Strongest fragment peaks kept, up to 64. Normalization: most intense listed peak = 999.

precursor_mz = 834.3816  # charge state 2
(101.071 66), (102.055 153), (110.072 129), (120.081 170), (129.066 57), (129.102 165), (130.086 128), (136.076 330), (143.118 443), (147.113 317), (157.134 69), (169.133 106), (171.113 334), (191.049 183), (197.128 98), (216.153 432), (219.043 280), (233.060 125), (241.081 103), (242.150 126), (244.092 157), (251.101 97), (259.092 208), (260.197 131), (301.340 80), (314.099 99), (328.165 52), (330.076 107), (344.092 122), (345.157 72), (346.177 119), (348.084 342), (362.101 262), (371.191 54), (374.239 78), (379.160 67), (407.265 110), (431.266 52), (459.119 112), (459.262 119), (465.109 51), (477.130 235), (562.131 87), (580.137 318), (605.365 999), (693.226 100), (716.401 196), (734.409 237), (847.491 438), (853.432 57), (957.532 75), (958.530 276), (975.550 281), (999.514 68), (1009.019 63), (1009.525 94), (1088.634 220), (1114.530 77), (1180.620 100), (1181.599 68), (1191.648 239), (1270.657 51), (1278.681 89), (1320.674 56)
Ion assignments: 605.365 (y5), 847.491 (y7), 348.084 (b3), 580.137 (b5), 147.113 (y1), 975.550 (y8), 219.043 (b2), 958.530 (y8-NH3), 362.101 (internal CEE), 1191.648 (y10), 734.409 (y6), 477.130 (b4), 1088.634 (y9), 259.092 (internal EE), 716.401 (y6-H2O), 191.049 (a2), 120.081 (immonium F), 129.102 (y1-H2O), 102.055 (immonium E), 260.197 (y2), 130.086 (y1-NH3), 242.150 (internal IQ), 233.060 (internal CE), 344.092 (internal CEE-H2O), 459.262 (internal PTFI), 346.177 (internal PTF), 459.119 (b4-H2O), 407.265 (y3), 330.076 (b3-H2O), 241.081 (internal EE-H2O), 693.226 (b6), 562.131 (b5-H2O), 957.532 (y8-H2O), 345.157 (internal CIQ), 101.071 (immonium Q), 1320.674 (y11), 371.191 (internal QLE), 328.165 (internal PTF-H2O), 465.109 (internal CEEC)
Plausible peptides:
* DCEECIQLEPTFIK (90%)
Bonds covered: 11 of 13
Taxon: Mus musculus
Observed mass: 1666.749 Da
Order taken from the database: D1-C2, P10-T11

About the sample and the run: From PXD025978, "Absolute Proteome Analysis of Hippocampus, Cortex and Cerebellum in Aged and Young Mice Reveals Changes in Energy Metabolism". The sample was prepared from Mus musculus. Experimental condition: strain: C57BL/10J; extract: SDS lysate, MED FASP LysC and trypsin digest. The digestion used trypsin. Acquisition details: instrument Q Exactive HF, fragmentation HCD.